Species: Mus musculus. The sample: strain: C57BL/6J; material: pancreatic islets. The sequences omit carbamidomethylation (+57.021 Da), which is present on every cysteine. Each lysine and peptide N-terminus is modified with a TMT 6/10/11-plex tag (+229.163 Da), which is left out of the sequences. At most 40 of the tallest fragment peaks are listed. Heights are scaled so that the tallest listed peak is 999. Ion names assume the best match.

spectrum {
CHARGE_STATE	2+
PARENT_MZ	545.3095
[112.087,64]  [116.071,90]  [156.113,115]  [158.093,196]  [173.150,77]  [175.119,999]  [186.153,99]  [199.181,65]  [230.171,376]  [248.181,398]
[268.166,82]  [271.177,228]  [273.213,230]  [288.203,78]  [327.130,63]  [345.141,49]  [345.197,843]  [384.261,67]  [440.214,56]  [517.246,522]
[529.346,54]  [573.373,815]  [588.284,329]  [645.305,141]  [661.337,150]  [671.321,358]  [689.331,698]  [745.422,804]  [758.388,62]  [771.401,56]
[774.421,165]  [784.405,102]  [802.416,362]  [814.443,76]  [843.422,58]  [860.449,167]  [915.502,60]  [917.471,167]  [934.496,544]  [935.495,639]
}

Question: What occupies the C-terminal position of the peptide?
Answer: R (arginine).

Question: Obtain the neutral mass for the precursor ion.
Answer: 1088.604 Da, which is the difference m/z − 1.00728 multiplied by 2.

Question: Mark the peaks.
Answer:
175.119,y1
288.203,y2
573.373,y5
745.422,y7
345.197,b1
517.246,b3
588.284,b4
689.331,b5
802.416,b6
915.502,b7
158.093,y1-NH3
271.177,y2-NH3
384.261,y3-NH3
671.321,b5-H2O
784.405,b6-H2O
661.337,a5
774.421,a6
345.141,int GN(+0.98)AT
112.087,immonium R-NH3
230.171,tag ion

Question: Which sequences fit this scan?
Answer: N(+0.98)GN(+0.98)ATLLR (99%)